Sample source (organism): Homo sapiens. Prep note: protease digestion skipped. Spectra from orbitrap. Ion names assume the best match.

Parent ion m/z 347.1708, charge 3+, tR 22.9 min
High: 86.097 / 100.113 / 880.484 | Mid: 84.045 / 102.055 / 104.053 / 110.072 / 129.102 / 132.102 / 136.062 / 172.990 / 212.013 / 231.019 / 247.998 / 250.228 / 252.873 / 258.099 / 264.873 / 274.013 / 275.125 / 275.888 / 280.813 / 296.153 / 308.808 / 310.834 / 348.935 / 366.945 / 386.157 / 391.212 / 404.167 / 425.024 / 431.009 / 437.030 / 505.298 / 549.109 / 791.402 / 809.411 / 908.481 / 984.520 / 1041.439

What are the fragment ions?
84.045 immonium E-H2O
86.097 immonium L/I
102.055 immonium E
104.053 immonium M
110.072 immonium H
132.102 y1+
275.125 b2+
386.157 b3-H2O+
404.167 b3+
505.298 y5+

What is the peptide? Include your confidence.
HHEMAKSSL [99%]

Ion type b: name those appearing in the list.
b2 and b3.

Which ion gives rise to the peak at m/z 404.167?
For m/z 404.167, the assignment is b3+: the first 3 residues (HHE), charge 1+.